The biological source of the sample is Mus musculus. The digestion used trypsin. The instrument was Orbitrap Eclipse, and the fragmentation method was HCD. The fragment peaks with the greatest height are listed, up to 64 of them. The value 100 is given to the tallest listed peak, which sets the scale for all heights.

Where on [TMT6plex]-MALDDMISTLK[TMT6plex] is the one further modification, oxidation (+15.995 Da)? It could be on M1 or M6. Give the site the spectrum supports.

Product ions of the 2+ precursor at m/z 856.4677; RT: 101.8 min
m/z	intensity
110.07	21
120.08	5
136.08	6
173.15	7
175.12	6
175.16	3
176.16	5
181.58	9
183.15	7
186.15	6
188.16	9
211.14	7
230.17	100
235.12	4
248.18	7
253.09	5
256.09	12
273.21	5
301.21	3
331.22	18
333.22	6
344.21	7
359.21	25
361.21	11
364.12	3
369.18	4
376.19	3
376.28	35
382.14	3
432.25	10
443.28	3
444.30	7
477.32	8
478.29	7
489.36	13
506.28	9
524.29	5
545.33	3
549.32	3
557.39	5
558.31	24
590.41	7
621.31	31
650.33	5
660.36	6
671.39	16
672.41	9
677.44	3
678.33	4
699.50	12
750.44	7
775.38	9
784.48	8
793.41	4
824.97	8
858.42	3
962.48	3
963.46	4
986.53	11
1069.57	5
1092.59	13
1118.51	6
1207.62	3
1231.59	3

M6 is the site: [TMT6plex]-MALDDM[Oxidation]ISTLK[TMT6plex]. Agreement with b1 at 361.21, b2 at 432.25 and b5 at 775.38 is found for M6 but not for M1.

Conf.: secure
Assigned peaks:
tag ion	230.17
a1	333.22
b1	361.21
y1	376.28
b2	432.25
y2	489.36
b3	545.33
y3	590.41
b4	660.36
y4	677.44
b5	775.38
b6-CH4SO	858.42
Further peaks fit a co-eluting peptide: [TMT6plex]-NVDLLSDM[Oxidation]VQEHDEPILK[TMT6plex] [z=3] - b2 443.28, b3 558.31, b4 671.39, y4 699.50, b5 784.48, b7 986.53